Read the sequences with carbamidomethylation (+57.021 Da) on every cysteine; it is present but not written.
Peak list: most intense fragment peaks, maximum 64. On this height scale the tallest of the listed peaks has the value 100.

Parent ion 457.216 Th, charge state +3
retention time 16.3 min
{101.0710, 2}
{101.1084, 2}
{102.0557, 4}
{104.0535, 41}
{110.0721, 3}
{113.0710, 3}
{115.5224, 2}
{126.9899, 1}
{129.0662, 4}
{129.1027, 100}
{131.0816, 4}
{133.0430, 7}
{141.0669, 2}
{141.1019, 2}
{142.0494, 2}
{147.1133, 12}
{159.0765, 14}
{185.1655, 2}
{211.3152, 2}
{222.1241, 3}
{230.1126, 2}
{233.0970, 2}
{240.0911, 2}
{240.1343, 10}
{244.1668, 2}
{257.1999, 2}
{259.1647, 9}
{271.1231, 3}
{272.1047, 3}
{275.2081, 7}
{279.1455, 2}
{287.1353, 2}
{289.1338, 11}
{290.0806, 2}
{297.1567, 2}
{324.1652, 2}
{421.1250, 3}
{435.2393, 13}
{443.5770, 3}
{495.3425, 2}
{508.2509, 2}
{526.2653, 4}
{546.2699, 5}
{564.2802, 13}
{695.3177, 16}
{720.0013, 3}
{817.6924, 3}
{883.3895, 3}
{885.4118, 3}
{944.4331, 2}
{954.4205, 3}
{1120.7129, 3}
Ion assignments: [(147.1133, "y(1)"), (275.2081, "y(2)"), (435.2393, "y(3)"), (564.2802, "y(4)"), (695.3177, "y(5)"), (883.3895, "y(7)"), (954.4205, "y(8)"), (129.1027, "y(1)-H2O"), (257.1999, "y(2)-H2O"), (546.2699, "y(4)-H2O"), (240.1343, "b(2)-H2O"), (526.2653, "b(6)-H2O"), (102.0557, "a(1)"), (230.1126, "TGA internal"), (287.1353, "TGAG internal"), (421.1250, "MEC internal"), (101.1084, "Imm-K"), (104.0535, "Imm-M"), (133.0430, "Imm-C(cam)")]
Top hit: EKTGAGMMECKK
Confidence: near certain
Explained intensity: 70%; Bond coverage: 7 of 11; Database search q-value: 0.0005; Neutral mass: 1368.626 Da

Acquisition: Conditions of this sample: material: cell pellet. Enzyme: trypsin. Data acquired on Q Exactive.